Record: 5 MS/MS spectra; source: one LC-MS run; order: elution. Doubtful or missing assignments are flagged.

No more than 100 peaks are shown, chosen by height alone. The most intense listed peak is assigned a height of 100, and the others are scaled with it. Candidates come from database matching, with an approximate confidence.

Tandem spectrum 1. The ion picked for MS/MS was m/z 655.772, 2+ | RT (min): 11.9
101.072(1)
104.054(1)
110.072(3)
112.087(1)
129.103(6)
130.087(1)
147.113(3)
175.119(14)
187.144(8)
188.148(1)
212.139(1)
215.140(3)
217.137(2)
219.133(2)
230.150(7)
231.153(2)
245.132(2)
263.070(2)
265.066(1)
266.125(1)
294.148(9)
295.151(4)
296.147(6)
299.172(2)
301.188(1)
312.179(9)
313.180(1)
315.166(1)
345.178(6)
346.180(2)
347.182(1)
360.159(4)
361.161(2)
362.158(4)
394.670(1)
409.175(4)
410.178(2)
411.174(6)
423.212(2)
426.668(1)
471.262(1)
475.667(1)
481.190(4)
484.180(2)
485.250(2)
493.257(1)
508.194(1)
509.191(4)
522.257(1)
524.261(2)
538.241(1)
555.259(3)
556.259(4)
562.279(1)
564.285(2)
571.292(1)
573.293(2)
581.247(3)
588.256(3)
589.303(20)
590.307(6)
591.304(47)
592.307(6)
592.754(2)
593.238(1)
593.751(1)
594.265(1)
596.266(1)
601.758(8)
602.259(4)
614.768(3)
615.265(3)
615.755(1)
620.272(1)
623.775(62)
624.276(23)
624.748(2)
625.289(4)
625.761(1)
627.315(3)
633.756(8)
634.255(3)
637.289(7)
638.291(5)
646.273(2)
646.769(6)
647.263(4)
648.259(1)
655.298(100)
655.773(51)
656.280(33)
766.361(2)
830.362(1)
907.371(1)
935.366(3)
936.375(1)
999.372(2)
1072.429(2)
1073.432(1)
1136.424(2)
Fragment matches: none made
Putative peptide: not identified
Neutral mass: 1309.529 Da

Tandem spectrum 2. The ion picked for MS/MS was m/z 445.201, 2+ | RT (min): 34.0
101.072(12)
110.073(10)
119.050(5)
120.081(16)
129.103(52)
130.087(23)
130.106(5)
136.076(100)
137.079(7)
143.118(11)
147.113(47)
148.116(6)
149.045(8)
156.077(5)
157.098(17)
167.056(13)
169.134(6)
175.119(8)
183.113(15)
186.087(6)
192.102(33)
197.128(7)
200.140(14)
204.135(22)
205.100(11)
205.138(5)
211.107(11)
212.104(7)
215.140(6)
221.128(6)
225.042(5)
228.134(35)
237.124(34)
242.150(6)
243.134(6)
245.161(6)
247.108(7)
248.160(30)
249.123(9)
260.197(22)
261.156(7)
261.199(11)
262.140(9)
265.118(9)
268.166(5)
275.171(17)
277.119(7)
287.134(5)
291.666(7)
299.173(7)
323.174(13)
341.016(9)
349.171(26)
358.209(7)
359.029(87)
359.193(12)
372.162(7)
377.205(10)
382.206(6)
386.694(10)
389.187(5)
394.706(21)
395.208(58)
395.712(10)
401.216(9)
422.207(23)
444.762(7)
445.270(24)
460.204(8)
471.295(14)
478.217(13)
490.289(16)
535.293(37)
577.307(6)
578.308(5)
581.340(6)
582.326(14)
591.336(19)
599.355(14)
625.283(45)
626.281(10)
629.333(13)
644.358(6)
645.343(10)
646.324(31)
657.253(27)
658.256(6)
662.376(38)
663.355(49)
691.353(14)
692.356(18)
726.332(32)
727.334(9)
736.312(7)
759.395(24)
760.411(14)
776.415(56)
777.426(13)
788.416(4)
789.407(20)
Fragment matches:
| m/z | ion |
|---|---|
| 120.081 | Imm-F |
| 129.103 | y1-H2O+ |
| 130.087 | y1-NH3+ |
| 130.106 | y1-H2O+ 13C |
| 136.076 | Imm-Y |
| 137.079 | Imm-Y 13C |
| 147.113 | y1+ |
| 148.116 | y1+ 13C |
| 237.124 | a2+ |
| 247.108 | b2-H2O+ |
| 262.140 | y2+ |
| 265.118 | b2+ |
| 349.171 | y3+ |
| 460.204 | y4-H2O+ |
| 478.217 | y4+ |
| 625.283 | y5+ |
| 626.281 | y5+ 13C |
| 726.332 | y6+ |
| 727.334 | y6+ 13C |
Putative peptide: YTFESDK
Assignment confidence: 0.99
Explained intensity: 27%
Bonds covered: 6 of 6
Neutral mass: 888.387 Da

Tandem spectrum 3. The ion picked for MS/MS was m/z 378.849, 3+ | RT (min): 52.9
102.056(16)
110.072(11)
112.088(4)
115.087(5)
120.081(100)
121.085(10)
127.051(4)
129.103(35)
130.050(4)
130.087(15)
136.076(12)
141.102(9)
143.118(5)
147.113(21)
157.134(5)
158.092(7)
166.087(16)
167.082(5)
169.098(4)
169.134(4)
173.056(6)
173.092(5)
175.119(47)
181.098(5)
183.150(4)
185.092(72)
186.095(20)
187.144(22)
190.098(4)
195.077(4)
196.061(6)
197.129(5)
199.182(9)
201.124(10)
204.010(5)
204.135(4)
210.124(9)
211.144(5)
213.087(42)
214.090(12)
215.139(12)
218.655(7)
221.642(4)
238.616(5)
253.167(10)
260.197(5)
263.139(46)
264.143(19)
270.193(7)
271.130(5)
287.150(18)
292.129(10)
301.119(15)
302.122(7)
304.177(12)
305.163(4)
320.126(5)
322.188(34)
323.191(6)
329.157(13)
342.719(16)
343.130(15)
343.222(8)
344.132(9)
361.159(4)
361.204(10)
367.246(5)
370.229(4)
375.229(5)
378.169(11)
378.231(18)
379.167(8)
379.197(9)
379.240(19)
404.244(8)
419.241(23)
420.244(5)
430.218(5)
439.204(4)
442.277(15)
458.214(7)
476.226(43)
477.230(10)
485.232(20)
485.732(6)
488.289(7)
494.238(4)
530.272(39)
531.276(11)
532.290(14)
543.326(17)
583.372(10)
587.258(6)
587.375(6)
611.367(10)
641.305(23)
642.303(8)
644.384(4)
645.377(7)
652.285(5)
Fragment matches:
| m/z | ion |
|---|---|
| 102.056 | Imm-E |
| 112.088 | Imm-R-NH3 |
| 120.081 | Imm-F |
| 121.085 | Imm-F 13C |
| 158.092 | y1-NH3+ |
| 175.119 | y1+ |
| 210.124 | y3++ |
| 238.616 | b4++ |
| 287.150 | b2-NH3+ |
| 304.177 | b2+ |
| 305.163 | y2-NH3+ |
| 322.188 | y2+ |
| 323.191 | y2+ 13C |
| 329.157 | internal RGD |
| 419.241 | y3+ |
| 420.244 | y3+ 13C |
| 458.214 | b4-H2O+ |
| 476.226 | b4+ |
| 477.230 | b4+ 13C |
| 485.232 | y8-H2O++ |
| 485.732 | y8-H2O++ 13C |
| 494.238 | y8++ |
| 530.272 | y4-H2O+ |
| 531.276 | y4-H2O+ 13C |
| 587.258 | b5+ |
| 641.305 | y5-H2O+ |
| 642.303 | y5-H2O+ 13C |
Putative peptide: FRGDE(-18.01)EPFR
Assignment confidence: 0.60
Could also be: FRGDEE(-18.01)PFR 0.30
The fragments leave the site open.
Neutral mass: 1133.525 Da

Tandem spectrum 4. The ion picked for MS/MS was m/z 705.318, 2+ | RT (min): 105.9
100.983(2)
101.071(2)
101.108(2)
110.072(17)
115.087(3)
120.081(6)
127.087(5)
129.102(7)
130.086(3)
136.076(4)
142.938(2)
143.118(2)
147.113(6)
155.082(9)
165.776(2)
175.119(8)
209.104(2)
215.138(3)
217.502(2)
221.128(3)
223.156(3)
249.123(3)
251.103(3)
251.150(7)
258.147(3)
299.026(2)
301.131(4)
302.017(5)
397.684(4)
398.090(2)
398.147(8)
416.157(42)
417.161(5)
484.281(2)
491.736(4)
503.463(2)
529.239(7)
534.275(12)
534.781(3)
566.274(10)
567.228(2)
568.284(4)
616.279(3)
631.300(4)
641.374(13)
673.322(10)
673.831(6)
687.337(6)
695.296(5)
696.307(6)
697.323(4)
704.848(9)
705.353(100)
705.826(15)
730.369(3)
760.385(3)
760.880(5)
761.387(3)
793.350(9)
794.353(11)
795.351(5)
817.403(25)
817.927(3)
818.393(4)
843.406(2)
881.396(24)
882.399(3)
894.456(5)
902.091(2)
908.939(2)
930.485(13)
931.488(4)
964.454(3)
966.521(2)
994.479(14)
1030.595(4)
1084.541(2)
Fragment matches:
| m/z | ion |
|---|---|
| 101.071 | Imm-Q |
| 110.072 | Imm-H |
| 136.076 | Imm-Y |
| 175.119 | y1+ |
| 223.156 | internal HI-CO |
| 251.103 | a2+ |
| 251.150 | internal HI |
| 301.131 | internal YH |
| 397.684 | y6++ |
| 398.147 | b3-H2O+ |
| 416.157 | b3+ |
| 417.161 | b3+ 13C |
| 529.239 | b4+ |
| 534.275 | y9-CH4SO++ |
| 534.781 | y9-CH4SO++ 13C |
| 566.274 | y9++ |
| 616.279 | b5+ |
| 631.300 | y5-CH4SO+ |
| 673.322 | precursor-CH4SO++ |
| 695.296 | y5+ |
| 696.307 | precursor-H2O++ |
| 697.323 | b6-H2O+ |
| 730.369 | y6-CH4SO+ |
| 794.353 | y6+ |
| 795.351 | y6+ 13C |
| 817.403 | y7-CH4SO+ |
| 843.406 | b7+ |
| 881.396 | y7+ |
| 882.399 | y7+ 13C |
| 930.485 | y8-CH4SO+ |
| 931.488 | y8-CH4SO+ 13C |
| 994.479 | y8+ |
Putative peptide: DYHISVQNM(+15.99)MR
Assignment confidence: 0.50
Could also be: DYHISVQNMM(+15.99)R 0.45
The fragments leave the site open.
Neutral mass: 1408.621 Da

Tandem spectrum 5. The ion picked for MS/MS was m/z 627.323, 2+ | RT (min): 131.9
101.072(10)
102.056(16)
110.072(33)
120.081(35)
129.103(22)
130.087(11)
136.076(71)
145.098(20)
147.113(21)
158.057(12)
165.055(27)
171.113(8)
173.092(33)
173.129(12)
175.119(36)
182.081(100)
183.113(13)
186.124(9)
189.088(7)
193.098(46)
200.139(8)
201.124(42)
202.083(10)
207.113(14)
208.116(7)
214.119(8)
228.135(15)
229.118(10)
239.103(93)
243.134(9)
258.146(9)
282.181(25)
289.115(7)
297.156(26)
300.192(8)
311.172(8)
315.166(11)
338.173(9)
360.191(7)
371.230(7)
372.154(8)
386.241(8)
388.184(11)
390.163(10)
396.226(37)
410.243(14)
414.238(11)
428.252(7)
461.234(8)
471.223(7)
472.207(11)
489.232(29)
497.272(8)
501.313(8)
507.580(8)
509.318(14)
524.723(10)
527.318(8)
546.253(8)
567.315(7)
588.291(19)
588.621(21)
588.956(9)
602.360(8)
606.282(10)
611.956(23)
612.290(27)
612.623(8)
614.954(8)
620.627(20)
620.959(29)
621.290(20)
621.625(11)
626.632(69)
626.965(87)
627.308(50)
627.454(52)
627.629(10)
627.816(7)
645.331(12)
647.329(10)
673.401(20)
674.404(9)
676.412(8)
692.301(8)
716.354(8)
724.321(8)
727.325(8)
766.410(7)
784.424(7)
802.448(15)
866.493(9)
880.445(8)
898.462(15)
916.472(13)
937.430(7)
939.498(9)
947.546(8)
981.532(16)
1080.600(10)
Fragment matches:
| m/z | ion |
|---|---|
| 136.076 | Imm-Y |
| 173.129 | a2+ |
| 182.081 | y1+ |
| 183.113 | b2-H2O+ |
| 201.124 | b2+ |
| 228.135 | internal VAG |
| 239.103 | y2+ |
| 258.146 | internal SVA |
| 282.181 | b3-H2O+ |
| 289.115 | internal SSN |
| 300.192 | b3+ |
| 315.166 | internal SVAG |
| 338.173 | y3+ |
| 371.230 | b4+ |
| 388.184 | internal SSNV |
| 390.163 | internal TSSN |
| 410.243 | b5-H2O+ |
| 428.252 | b5+ |
| 527.318 | b6+ |
| 727.325 | y7+ |
| 784.424 | b9-H2O+ |
| 898.462 | b10-H2O+ |
| 916.472 | b10+ |
| 937.430 | y10-NH3+ |
Putative peptide: ISVAGVTSSNVGY
Assignment confidence: 0.99
Explained intensity: 29%
Bonds covered: 8 of 12
Neutral mass: 1252.631 Da

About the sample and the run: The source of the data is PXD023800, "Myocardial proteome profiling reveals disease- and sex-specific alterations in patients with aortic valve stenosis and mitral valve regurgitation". The sample was obtained from Homo sapiens. SDS lysis, bead homogenisation, SP3 clean-up, trypsin/LysC digestion, StageTips; pooled peptide reference; nanoLC C18 200-min gradient; Q Exactive HF-X Top20 DDA (reference) or Orbitrap Fusion (individual samples); label-free. Sample details: run type: pooled QC; method: Q Exactive HF-X, label-free data-dependent acquisition, unfractionated. Protease used: trypsin. Method used for fragmentation: HCD.